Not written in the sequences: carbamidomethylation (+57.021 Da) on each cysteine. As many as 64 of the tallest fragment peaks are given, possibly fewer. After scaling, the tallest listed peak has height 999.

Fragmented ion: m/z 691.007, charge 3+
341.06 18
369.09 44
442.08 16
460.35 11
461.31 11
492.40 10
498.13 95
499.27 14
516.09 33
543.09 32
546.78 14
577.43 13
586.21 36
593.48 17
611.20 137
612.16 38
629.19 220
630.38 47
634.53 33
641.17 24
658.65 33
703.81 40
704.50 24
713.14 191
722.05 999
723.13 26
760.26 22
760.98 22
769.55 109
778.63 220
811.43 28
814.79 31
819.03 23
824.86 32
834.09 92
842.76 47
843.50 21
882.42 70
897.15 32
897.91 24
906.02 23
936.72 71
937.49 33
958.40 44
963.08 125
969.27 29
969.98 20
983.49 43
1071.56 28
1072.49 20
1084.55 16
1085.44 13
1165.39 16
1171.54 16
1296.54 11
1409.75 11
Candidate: ESGLEIPNM(ox)TTFM(ox)QSLIK - 90%
Modified residues: oxidation on M9 and oxidation on M13
Theoretical neutral mass: 2070.0013 Da
Share of listed intensity explained: 76%
Bond coverage: 7 of 17
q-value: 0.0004
Species: Bacillus subtilis
Observed mass: 2069.999 Da
Peak identities:
* 722.05 = y12^2
* 629.19 = b6
* 778.63 = y13^2
* 713.14 = y12-18^2 or y12-17^2
* 611.20 = b6-18
* 963.08 = b17^2
* 769.55 = y13-18^2
* 498.13 = b5-18
* 834.09 = y14-18^2
* 882.42 = y7
* 842.76 = y14^2
* 630.38 = b6 M+1
* 369.09 = b4-18
* 983.49 = y8
* 612.16 = b6-18 M+1
* 586.21 = b11-18^2
* 516.09 = b5
* 969.27 = b9-18
* 1084.55 = y9
* 499.27 = b5-18 M+1
* 1085.44 = y9 M+1

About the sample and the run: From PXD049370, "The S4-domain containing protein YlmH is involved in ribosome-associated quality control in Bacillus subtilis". The sample was sourced from Bacillus subtilis subsp. subtilis str. 168. Sample details: strain: 168; material: cells; medium: LB; extract: anti-FLAG affinity pull-down, in-gel tryptic digest. Digestion was done with trypsin. Note that the instrument was Q Exactive Plus. Fragments were measured at unit resolution, so match them within 0.5 m/z.